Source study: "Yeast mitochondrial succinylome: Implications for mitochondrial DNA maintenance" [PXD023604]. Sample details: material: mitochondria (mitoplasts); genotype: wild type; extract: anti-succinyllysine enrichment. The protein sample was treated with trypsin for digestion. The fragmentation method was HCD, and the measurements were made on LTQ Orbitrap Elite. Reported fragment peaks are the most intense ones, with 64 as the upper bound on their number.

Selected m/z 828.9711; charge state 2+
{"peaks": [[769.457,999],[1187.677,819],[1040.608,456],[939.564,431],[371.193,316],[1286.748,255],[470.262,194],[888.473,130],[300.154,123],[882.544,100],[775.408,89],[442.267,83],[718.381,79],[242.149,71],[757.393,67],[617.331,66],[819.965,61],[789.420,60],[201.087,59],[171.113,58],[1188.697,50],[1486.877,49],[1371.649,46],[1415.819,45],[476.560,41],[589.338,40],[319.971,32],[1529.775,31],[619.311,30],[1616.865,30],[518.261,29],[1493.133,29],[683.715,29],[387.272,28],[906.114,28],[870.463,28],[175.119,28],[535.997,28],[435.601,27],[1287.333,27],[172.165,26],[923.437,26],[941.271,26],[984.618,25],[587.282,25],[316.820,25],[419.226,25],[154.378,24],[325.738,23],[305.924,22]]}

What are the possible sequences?
AVAEVFTGIPGK[+100.0160]LVR
Posterior probability: 90%

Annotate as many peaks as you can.
y1 (175.12), y3 (387.27), y6 (769.46), y7 (882.54), y8 (939.56), y9 (1040.61), y10 (1187.68), y11 (1286.75), b2 (171.11), b3 (242.15), b4 (371.19), b5 (470.26), b6 (617.33), b7 (718.38), b8-H2O (757.39), a5 (442.27), a6 (589.34), precursor-H2O(2+) (819.97), internal AE (201.09), internal VAE (300.15), internal FTGI (419.23)

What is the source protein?
ATP synthase subunit beta, mitochondrial (ATP2, P00830), residues 452 to 466.

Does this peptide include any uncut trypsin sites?
It has none.

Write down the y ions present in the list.
y1, y3, y6, y7, y8, y9, y10 and y11.

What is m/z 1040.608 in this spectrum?
At m/z 1040.608 the ion is y9, which denotes the last 9 residues (TGIPGKLVR), charge 1+.